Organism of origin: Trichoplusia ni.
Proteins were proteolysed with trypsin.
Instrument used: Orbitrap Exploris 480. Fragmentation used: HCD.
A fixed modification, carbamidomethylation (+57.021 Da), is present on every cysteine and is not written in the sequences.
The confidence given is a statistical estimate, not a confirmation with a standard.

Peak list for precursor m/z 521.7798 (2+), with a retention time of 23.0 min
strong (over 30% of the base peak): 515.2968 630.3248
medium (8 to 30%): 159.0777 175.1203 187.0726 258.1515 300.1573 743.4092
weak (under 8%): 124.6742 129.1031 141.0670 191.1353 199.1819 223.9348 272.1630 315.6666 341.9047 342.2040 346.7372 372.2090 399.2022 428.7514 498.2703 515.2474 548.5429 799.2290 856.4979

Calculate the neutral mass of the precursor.
1041.545 Da, obtained as 2 × (m/z − 1.00728).

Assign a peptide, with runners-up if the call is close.
GEIIDPKDR
Probability: 0.99

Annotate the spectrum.
a2 159.08
y1 175.12
b2 187.07
y4²⁺ 258.15
a3 272.16
b3 300.16
y5²⁺ 315.67
internal IID 342.20
y6²⁺ 372.21
y7²⁺ 428.75
y4-NH3 498.27
y4 515.30
y5 630.32
y6 743.41
y7 856.50